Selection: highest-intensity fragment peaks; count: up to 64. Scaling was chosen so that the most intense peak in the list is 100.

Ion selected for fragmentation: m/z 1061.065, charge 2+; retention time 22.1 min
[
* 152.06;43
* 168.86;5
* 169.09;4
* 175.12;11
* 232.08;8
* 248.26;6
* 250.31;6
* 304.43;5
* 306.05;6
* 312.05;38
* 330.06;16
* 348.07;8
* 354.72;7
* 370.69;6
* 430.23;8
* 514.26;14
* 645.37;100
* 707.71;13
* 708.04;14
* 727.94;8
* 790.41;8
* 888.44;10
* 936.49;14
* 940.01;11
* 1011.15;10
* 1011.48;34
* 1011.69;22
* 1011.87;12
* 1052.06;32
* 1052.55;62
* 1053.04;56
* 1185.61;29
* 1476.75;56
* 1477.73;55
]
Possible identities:
#1 LERDFFKPTVQDGNSVLR (confidence 90%)
Modifications: none | Monoisotopic mass: 2120.1015 Da | Intensity explained: 46% | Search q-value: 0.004 | Source protein: 2-oxoglutarate-dependent ethylene/succinate-forming enzyme (CCNA_00200, A0A0H3C4P2) | Order not shown by the fragments: L1-E2, R3-D4, F5-K7, P8-V10, Q11-D12, G13-L17
Peak labels: y1 (175.12), b4 (514.26), y6 (645.37), y8 (888.44), b7 (936.49), y16++ (940.01), parent-H2O++ (1052.06), parent-NH3++ (1052.55), y11 (1185.61), b12 (1476.75)

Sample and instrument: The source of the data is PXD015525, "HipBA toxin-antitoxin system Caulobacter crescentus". The sample was prepared from Caulobacter vibrioides NA1000. The peptides result from digestion with trypsin. Instrument: Q Exactive; fragmentation: HCD.